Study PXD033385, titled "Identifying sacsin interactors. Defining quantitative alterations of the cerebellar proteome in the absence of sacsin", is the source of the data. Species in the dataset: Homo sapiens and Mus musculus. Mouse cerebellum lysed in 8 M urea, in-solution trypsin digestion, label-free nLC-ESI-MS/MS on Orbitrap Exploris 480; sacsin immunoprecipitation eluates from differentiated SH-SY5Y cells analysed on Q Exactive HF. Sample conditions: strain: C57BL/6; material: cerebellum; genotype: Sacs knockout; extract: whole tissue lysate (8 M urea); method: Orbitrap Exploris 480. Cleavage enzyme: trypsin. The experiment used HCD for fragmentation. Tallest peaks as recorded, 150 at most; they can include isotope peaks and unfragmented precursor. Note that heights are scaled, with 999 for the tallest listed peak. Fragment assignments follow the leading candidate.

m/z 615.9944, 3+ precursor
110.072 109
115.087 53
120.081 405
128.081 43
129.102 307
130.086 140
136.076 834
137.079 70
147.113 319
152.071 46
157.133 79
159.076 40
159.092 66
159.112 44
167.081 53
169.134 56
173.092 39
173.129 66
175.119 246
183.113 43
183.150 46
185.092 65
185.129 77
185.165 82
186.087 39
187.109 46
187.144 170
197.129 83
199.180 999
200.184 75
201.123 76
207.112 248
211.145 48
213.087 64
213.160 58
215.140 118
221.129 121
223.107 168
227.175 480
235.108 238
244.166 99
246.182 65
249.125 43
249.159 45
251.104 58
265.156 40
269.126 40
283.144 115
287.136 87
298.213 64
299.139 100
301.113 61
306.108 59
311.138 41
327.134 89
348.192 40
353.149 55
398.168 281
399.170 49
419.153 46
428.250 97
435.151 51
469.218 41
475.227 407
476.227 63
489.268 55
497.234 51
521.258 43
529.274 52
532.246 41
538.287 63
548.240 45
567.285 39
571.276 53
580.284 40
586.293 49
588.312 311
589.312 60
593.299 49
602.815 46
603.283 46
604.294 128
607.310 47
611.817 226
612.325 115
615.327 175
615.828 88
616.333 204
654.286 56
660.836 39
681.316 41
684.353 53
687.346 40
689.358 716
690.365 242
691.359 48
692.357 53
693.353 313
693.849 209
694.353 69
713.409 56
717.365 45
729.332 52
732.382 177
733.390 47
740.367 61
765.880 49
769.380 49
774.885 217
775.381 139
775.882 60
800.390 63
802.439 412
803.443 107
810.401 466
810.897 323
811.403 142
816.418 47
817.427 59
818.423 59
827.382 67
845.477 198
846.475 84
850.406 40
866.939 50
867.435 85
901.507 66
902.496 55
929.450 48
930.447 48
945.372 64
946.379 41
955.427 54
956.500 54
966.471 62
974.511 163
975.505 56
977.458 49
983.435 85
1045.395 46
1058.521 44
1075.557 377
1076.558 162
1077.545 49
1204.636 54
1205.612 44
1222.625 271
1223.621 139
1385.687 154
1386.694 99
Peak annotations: 147.11 -> y1 | 246.18 -> y2 | 489.27 -> y4 | 604.29 -> y5 | 732.38 -> y6 | 845.48 -> y7 | 974.51 -> y8 | 1075.56 -> y9 | 538.29 -> y9++ | 1222.63 -> y10 | 611.82 -> y10++ | 1385.69 -> y11 | 693.35 -> y11++ | 774.89 -> y12++ | 810.40 -> y13++ | 866.94 -> y14++ | 227.18 -> b2 | 298.21 -> b3 | 129.10 -> y1-H2O | 130.09 -> y1-NH3 | 586.29 -> y5-H2O | 956.50 -> y8-H2O | 1058.52 -> y9-NH3 | 529.27 -> y9-H2O++ | 1204.64 -> y10-H2O | 1205.61 -> y10-NH3 | 602.82 -> y10-H2O++ | 684.35 -> y11-H2O++ | 765.88 -> y12-H2O++ | 199.18 -> a2 | 157.13 -> int(LA-CO) | 185.13 -> int(LA) | 207.11 -> int(AY-CO) | 221.13 -> int(FT-CO) | 235.11 -> int(AY) | 249.13 -> int(FT) | 283.14 -> int(YF-CO) | 299.14 -> int(YY-CO) | 311.14 -> int(YF) | 327.13 -> int(YY) | 348.19 -> int(LAY) | 398.17 -> int(AYY) | 120.08 -> imm(F) | 136.08 -> imm(Y) | 137.08 -> imm(Y) isotope | 200.18 -> a2 isotope | 399.17 -> int(AYY) isotope | 693.85 -> y11++ isotope | 694.35 -> y11++ 2nd isotope | 733.39 -> y6 isotope | 775.38 -> y12++ isotope | 775.88 -> y12++ 2nd isotope | 810.90 -> y13++ isotope | 811.40 -> y13++ 2nd isotope | 846.48 -> y7 isotope | 867.44 -> y14++ isotope | 1076.56 -> y9 isotope | 1223.62 -> y10 isotope | 1386.69 -> y11 isotope
Peptide matches:
#1 LLAYYFTELKDDQVK (0.99)
Intensity explained: 57% | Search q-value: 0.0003 | Peptide ends: one end was not made by the enzyme | Order taken from the database: D12-Q13